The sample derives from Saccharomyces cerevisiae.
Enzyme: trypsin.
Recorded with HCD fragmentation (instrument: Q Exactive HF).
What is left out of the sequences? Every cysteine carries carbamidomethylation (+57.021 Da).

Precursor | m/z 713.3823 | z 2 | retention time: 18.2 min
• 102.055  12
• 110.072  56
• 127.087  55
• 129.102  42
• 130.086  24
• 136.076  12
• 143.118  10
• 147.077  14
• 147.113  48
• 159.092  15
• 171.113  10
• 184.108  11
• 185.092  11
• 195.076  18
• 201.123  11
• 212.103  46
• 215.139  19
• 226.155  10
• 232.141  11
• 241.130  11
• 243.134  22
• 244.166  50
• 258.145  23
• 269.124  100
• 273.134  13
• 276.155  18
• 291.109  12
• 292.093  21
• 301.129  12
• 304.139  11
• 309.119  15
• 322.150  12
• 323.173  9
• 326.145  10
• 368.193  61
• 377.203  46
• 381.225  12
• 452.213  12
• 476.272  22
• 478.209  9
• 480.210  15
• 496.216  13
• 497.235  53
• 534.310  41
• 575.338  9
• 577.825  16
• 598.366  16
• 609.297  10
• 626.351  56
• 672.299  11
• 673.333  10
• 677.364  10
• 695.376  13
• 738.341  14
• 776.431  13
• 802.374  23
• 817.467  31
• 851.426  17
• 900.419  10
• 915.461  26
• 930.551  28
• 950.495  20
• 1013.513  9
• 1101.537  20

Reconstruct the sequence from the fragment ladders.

The neutral mass of the precursor (m/z 713.3823, 2+) is 1424.750 Da.

y ladder, read from the C-terminal end, beginning with water plus a proton (19.018):
y1 147.113: +128.095 = K
y2 276.155: +129.042 = E
y3 377.203: +101.048 = T
y4 476.272: +99.069 = V
y5 575.338: +99.066 = V
y7 817.467: +242.129 = maybe E + L/I, or K + N; order not shown
y8 930.551: +113.084 = L/I
From the last y ion up to MH+: 495.21 = a gap (residues unknown)

Starting from a proton (1.007), the b series reads from the N-terminus:
b? 496.216: +495.209 = a gap (residues unknown)
b? 609.297: +113.081 = L/I
b? 738.341: +129.044 = E
b? 851.426: +113.085 = L/I
b? 950.495: +99.069 = V

Combined: <495.209>LELVVTEK. These steps give only the mass of each gap. L stands for leucine or isoleucine, which have the same mass.

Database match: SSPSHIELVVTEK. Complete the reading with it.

The gap of 495.209 is SSPSH, calculated 495.208.
Peptide mass: 1424.751 Da (calculated).

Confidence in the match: 99%
Peak assignments:
m/z 102.055: Imm-E
m/z 110.072: Imm-H
m/z 129.102: y1-H2O
m/z 130.086: y1-NH3
m/z 147.077: a2
m/z 147.113: y1
m/z 258.145: y2-H2O
m/z 276.155: y2
m/z 304.139: internal-PSH-H2O
m/z 322.150: internal-PSH
m/z 377.203: y3
m/z 476.272: y4
m/z 478.209: b5-H2O
m/z 496.216: b5
m/z 534.310: y9^2+
m/z 575.338: y5
m/z 577.825: y10^2+
m/z 609.297: b6
m/z 626.351: y11^2+
m/z 677.364: internal-PSHIEL
m/z 738.341: b7
m/z 817.467: y7
m/z 851.426: b8
m/z 930.551: y8
m/z 950.495: b9